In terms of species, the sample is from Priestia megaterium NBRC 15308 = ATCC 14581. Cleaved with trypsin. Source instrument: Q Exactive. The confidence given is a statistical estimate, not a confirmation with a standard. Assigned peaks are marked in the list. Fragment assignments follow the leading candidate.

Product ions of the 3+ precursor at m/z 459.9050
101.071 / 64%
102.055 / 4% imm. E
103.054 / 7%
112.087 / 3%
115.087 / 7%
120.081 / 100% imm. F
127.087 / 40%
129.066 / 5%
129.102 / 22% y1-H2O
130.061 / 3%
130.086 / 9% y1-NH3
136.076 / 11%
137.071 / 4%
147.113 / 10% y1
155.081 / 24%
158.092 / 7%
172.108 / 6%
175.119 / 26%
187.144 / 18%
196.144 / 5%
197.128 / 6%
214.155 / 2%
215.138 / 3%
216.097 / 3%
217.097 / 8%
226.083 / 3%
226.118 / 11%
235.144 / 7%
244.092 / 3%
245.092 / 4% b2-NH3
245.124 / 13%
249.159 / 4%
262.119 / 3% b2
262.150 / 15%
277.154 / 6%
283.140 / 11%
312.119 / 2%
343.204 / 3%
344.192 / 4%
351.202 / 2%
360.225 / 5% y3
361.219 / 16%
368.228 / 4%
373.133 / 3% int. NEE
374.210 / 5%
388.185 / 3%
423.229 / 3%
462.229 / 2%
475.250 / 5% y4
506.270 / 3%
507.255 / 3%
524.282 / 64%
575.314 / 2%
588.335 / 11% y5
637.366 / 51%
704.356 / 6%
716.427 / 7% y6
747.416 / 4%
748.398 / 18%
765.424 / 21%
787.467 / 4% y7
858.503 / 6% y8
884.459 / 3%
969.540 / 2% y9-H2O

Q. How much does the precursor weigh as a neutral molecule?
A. 1376.693 Da, obtained as 3 × (m/z − 1.00728).

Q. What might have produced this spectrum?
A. FNEEAAKLDNVK
Confidence in the match: 0.99
Looks chimeric with: GPQIYVSR/2 at m/z 460.25, with 155.081 -> b2, 175.119 -> y1, 262.150 -> y2, 283.140 -> b3, 361.219 -> y3, 524.282 -> y4, 637.366 -> y5, 765.424 -> y6